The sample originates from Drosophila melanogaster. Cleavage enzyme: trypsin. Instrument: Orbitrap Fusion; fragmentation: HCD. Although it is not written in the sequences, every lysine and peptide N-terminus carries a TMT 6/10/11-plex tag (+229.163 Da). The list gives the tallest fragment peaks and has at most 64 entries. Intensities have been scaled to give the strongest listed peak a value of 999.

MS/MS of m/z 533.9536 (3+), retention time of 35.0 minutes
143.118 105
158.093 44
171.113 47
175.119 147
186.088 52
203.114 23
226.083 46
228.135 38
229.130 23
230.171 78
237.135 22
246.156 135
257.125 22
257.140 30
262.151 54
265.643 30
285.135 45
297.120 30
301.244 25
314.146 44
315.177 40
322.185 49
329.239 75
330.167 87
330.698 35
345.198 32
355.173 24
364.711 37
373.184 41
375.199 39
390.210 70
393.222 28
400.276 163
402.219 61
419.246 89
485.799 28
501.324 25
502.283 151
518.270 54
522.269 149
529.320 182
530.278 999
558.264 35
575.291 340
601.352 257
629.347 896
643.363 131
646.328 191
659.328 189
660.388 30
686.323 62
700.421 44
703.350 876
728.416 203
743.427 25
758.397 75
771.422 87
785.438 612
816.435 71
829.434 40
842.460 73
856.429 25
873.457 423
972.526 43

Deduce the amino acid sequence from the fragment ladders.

The neutral mass calculated from the precursor m/z 533.9536 and charge 3+ is 1598.839 Da.

y ladder from the C-terminus, baseline water + proton = 19.018:
y1 175.119: +156.101 = R
y2 246.156: +71.037 = A
y3 375.199: +129.043 = E
y4 522.269: +147.070 = F
y5 659.328: +137.059 = H
y6 758.397: +99.069 = V
y7 829.434: +71.037 = A
Subtracting the last y ion from MH+: 770.41 = a gap, left open

The b ladder begins at 1.007 (a proton) and is read from the N-terminus:
b1 329.239: +328.232 = V with the terminal +229.16
b2 400.276: +71.037 = A
b3 529.320: +129.044 = E
b4 643.363: +114.043 = N
b5 771.422: +128.059 = Q
b6 842.460: +71.038 = A

The spectrum is assigned to VAENQAVHFEAR, calculated mass 1598.837 Da.

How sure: 0.99
Matched peaks: 175.119 -> y(1), 246.156 -> y(2), 375.199 -> y(3), 522.269 -> y(4), 659.328 -> y(5), 330.167 -> y(5)^2+, 758.397 -> y(6), 829.434 -> y(7), 329.239 -> b(1), 400.276 -> b(2), 529.320 -> b(3), 643.363 -> b(4), 771.422 -> b(5), 842.460 -> b(6), 158.093 -> y(1)-NH3, 229.130 -> y(2)-NH3, 301.244 -> a(1), 501.324 -> a(3), 743.427 -> a(5), 314.146 -> int NQA, 230.171 -> intact tag
Likely co-fragmented peptide: DGQVVGIGAGQQSR [z=3] - 262.151 -> y(2), 390.210 -> y(3), 402.219 -> b(2), 518.270 -> y(4), 530.278 -> b(3), 575.291 -> y(5), 629.347 -> b(4), 646.328 -> y(6), 703.350 -> y(7), 728.416 -> b(5), 785.438 -> b(6), 816.435 -> y(8), 873.457 -> y(9), 972.526 -> y(10)